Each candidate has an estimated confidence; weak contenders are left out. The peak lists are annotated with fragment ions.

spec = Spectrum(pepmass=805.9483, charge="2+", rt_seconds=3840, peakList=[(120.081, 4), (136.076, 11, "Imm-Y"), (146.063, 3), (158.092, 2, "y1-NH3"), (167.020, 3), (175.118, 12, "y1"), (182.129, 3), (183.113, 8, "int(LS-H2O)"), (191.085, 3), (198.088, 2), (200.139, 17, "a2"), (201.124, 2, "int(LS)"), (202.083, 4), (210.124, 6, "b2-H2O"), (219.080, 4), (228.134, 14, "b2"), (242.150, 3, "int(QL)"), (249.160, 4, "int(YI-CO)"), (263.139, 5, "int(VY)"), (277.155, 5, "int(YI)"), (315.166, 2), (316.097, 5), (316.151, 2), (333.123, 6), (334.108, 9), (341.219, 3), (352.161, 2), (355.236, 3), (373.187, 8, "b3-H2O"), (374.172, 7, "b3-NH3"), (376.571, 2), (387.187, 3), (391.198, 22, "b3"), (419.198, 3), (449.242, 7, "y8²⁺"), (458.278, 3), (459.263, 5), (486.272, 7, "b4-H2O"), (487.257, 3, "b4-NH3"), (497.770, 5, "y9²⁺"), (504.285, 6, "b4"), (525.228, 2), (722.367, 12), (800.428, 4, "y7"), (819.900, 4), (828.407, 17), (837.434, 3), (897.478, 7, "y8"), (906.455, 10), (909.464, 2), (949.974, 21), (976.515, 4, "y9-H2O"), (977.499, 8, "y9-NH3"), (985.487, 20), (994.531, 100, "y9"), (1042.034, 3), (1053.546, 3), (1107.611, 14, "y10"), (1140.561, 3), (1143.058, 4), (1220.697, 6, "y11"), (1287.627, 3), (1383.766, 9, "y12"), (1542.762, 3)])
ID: QVYILPPPAEQLSR
Probability: 0.99
PTMs: none
Chemical formula: C74H119N19O21
Error: -0.5 ppm
Share of listed intensity explained: 62%
Backbone bonds with an ion: 7 of 13
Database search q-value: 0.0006
Order not shown by the fragments: Q1-V2, P8-S13

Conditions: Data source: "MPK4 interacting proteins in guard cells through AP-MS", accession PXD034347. Sample organism: Arabidopsis thaliana. Protease: trypsin. The fragmentation method was HCD, and the measurements were made on Q Exactive.